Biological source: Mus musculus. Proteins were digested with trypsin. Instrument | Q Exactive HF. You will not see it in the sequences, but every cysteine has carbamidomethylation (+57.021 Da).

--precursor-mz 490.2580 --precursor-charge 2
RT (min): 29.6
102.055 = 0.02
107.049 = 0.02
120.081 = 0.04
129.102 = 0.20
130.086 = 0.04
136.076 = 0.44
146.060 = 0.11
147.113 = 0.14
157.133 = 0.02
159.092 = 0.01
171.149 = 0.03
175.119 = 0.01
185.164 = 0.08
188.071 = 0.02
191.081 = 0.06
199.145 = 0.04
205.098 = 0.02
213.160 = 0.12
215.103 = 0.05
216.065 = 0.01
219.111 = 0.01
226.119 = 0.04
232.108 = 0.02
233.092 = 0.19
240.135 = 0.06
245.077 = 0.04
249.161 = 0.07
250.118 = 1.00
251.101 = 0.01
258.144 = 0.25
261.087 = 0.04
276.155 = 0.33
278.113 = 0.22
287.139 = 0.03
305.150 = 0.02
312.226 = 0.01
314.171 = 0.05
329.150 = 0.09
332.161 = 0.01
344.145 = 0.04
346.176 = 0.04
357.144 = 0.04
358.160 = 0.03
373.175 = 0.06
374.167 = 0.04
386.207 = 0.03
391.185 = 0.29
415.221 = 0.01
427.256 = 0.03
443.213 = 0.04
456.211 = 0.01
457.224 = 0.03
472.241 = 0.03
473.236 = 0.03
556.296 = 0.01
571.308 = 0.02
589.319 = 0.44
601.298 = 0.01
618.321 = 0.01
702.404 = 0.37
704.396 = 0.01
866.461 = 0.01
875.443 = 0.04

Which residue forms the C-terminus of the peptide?
The residue is lysine (K).

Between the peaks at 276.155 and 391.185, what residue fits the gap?
The gap comes to 115.030. The residue that fits is aspartate (D), residue mass 115.027.

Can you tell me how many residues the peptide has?
8 residues long.

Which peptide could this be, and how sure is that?
NYIVVDEK
Estimated confidence: almost certain

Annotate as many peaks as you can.
102.055 imm(E)
129.102 y1-H2O
130.086 y1-NH3
136.076 imm(Y)
147.113 y1
171.149 VV-CO internal
185.164 IV-CO internal
199.145 VV internal
213.160 IV internal
215.103 VD internal
245.077 DE internal
250.118 a2
258.144 y2-H2O
261.087 b2-NH3
276.155 y2
278.113 b2
312.226 IVV internal
314.171 VVD internal
344.145 VDE internal
373.175 y3-H2O
374.167 b3-NH3
391.185 y3
427.256 IVVD internal
443.213 VVDE internal
472.241 y4-H2O
473.236 b4-NH3
571.308 y5-H2O
589.319 y5
702.404 y6

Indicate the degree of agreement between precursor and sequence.
We calculate m/z 490.2584, so the error is -0.8 ppm.

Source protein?
Unconventional myosin-XVIIIa (Myo18a, Q9JMH9), residues 1135 to 1142.

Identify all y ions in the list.
y1, y2, y3, y5 and y6.